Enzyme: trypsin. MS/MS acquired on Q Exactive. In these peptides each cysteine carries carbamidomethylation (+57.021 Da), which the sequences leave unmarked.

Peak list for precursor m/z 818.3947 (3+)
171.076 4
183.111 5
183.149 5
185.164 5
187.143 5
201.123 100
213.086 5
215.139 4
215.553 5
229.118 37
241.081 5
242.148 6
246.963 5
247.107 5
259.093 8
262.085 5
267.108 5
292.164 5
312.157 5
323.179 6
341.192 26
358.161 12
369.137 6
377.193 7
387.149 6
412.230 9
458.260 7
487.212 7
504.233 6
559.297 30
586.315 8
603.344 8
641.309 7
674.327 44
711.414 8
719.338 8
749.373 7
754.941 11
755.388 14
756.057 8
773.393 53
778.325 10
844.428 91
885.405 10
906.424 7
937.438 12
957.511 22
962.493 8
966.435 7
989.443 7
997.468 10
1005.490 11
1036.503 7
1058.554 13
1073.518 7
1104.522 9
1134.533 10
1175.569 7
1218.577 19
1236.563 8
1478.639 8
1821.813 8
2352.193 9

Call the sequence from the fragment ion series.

The precursor ion (m/z 818.3947, charge 3+) has a neutral mass of 2452.162 Da.

y series, read from the C-terminus, starting from water plus a proton (19.018):
y? 341.192: +322.174 = an unassigned stretch
y? 412.230: +71.038 = A
y? 559.297: +147.067 = F
y? 674.327: +115.030 = D
y? 773.393: +99.066 = V
y? 844.428: +71.035 = A
y? 957.511: +113.083 = L/I
y? 1058.554: +101.043 = T
y? 1218.577: +160.023 = C(+57.02)
Difference between MH+ and the last y ion: 1234.59 = an unassigned stretch

b series read N-terminus first; origin at a proton (1.007):
b2 229.118: +228.111 = a gap that could be D + L/I, or E + V, or M + P
b3 358.161: +129.043 = E
b4 487.212: +129.051 = E
b6 778.325: +291.113 = a gap that could be Q + Y
b7 906.424: +128.099 = K
b8 1005.490: +99.066 = V
b9 1134.533: +129.043 = E

Between the cleavages of b 1134.533 and y 1218.577, by the precursor mass: 101.07 = T

The steps fix <gap 228.111>EE<gap 291.113>KVETCTLAVDFA<gap 322.174>, where a mass stands for residues that they leave open. I and L are not distinguished.

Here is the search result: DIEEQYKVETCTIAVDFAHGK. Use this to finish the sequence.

- DI: calculated 228.111, observed 228.111
- QY: calculated 291.122, observed 291.113
- HGK: calculated 322.175, observed 322.174
Whole peptide: calculated 2452.158 Da, measured 2452.162.

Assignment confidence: secure, 99%
Labelled peaks: 187.143 (int TI-CO), 201.123 (a_2), 215.139 (int TI), 229.118 (b_2), 241.081 (int EE-H2O), 259.093 (int EE), 262.085 (int TC), 292.164 (int YK), 341.192 (y_3), 358.161 (b_3), 387.149 (int EEQ), 412.230 (y_4), 458.260 (int KVET), 487.212 (b_4), 559.297 (y_5), 674.327 (y_6), 755.388 (y_7-H2O), 773.393 (y_7), 778.325 (b_6), 844.428 (y_8), 906.424 (b_7), 957.511 (y_9), 1005.490 (b_8), 1058.554 (y_10), 1104.522 (y_19-NH3^2), 1134.533 (b_9), 1218.577 (y_11), 1478.639 (b_12-H2O)